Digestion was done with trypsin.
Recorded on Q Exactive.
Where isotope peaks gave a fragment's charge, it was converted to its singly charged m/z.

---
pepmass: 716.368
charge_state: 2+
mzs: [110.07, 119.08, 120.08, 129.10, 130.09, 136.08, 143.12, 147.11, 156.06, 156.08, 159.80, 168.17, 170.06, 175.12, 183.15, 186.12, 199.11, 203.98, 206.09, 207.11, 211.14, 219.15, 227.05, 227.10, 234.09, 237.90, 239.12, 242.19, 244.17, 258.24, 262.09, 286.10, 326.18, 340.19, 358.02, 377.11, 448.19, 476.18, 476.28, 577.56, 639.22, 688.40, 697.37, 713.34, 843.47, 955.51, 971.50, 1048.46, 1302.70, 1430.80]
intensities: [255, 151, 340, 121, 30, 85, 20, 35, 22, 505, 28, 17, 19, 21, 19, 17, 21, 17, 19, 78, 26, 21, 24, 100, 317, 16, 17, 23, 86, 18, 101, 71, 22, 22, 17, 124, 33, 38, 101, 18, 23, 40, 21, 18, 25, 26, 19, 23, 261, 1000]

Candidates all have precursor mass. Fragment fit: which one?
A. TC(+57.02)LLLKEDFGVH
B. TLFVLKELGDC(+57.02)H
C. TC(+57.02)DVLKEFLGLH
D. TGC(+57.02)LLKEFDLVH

Candidate C.

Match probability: 99%
Peak annotations: {"H immonium": 110.07, "F immonium": 120.08, "y(1)": 156.08, "a(2)": 234.09, "b(2)": 262.09, "y(3)": 326.18, "b(3)": 377.11, "a(4)": 448.19, "b(4)": 476.18, "y(6)-18": 697.37, "y(7)": 843.47}